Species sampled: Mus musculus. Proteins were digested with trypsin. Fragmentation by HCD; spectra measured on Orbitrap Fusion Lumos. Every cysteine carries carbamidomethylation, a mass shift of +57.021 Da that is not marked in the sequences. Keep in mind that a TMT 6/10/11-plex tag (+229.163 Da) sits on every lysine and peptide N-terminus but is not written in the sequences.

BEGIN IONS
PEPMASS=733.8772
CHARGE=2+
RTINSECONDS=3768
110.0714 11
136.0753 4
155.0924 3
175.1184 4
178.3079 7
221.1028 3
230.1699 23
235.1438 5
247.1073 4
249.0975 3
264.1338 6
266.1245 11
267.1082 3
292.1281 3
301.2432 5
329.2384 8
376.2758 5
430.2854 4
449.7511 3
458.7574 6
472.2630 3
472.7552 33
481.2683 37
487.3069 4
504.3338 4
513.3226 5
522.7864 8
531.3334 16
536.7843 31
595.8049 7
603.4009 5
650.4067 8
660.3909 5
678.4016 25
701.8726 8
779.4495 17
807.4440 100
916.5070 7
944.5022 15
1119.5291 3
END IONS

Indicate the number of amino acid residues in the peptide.
The peptide has 10 residues.

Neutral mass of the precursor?
Neutral mass = 2 × (m/z − 1.00728) = 1465.740 Da.

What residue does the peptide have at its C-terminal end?
Asparagine, N.

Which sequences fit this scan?
* VTTFEHQYVN | high, 99%

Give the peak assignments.
110.0714 Imm-H | 136.0753 Imm-Y | 230.1699 cleaved tag | 249.0975 int EH-H2O | 264.1338 int QY-CO | 266.1245 int HQ | 267.1082 int EH | 292.1281 int QY | 301.2432 a1 | 329.2384 b1 | 430.2854 b2 | 472.7552 b6++ | 513.3226 b3-H2O | 531.3334 b3 | 536.7843 b7++ | 650.4067 a4 | 660.3909 b4-H2O | 678.4016 b4 | 779.4495 a5 | 807.4440 b5 | 916.5070 a6 | 944.5022 b6

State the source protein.
Guanine nucleotide-binding protein subunit alpha-11 (Gna11, P21278), residues 121 to 130.

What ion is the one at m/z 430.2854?
The ion b2 accounts for m/z 430.2854: the first 2 residues (VT), charge 1+.